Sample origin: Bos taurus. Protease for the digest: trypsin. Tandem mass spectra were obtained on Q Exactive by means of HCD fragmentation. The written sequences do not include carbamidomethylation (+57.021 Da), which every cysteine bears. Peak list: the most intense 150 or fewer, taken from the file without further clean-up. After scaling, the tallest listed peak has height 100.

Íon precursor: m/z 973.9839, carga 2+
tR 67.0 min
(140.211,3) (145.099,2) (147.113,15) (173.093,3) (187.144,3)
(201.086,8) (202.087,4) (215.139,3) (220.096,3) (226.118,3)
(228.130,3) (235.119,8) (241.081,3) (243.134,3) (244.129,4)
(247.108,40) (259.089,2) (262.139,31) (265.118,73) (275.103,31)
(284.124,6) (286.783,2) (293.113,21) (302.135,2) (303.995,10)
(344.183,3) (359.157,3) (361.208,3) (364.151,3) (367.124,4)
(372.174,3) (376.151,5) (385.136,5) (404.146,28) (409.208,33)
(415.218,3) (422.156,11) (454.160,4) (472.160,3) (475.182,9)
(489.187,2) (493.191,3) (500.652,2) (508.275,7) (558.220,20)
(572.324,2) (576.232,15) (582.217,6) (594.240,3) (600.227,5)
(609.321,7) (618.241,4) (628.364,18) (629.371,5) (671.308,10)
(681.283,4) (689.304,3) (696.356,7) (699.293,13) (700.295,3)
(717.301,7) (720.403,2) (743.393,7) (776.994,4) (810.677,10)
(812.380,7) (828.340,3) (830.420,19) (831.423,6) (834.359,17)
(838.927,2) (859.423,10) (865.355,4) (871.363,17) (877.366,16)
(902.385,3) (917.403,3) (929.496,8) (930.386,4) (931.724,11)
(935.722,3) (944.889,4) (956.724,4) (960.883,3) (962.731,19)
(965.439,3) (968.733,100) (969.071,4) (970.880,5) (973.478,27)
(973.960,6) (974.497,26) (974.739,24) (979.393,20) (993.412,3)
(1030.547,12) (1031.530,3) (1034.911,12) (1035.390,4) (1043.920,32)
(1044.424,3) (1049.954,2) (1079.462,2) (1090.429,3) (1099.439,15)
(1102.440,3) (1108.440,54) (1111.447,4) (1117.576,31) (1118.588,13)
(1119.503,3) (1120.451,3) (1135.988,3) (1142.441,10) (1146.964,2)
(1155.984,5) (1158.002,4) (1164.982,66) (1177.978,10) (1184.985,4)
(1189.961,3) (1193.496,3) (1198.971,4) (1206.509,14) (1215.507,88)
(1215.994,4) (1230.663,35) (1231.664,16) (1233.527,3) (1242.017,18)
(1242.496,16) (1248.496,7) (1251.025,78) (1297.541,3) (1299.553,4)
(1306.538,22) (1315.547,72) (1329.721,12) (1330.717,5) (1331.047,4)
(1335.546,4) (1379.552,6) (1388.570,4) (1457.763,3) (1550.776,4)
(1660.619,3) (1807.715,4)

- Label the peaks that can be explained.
  147.113 (y1); 262.139 (y2); 361.208 (y3); 628.364 (y6); 743.393 (y7); 830.420 (y8); 929.496 (y9); 1030.547 (y10); 1117.576 (y11); 1230.663 (y12); 1329.721 (y13); 1457.763 (y14); 259.089 (b2); 618.241 (b6); 717.301 (b7); 917.403 (b9); 244.129 (y2-H2O); 344.183 (y3-NH3); 720.403 (y14-H2O(2+)); 241.081 (b2-H2O); 385.136 (b4-H2O); 472.160 (b5-H2O); 600.227 (b6-H2O); 699.293 (b7-H2O); 812.380 (b8-H2O); 629.371 (y6+i); 700.295 (b7-H2O+i); 831.423 (y8+i); 1118.588 (y11+i); 1231.664 (y12+i); 1330.717 (y13+i)

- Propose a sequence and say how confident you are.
  EEGSSQVLSTVSDGPLVDK - 99%

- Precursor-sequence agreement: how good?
  From the calculated m/z, 973.9813, an error of +2.7 ppm follows.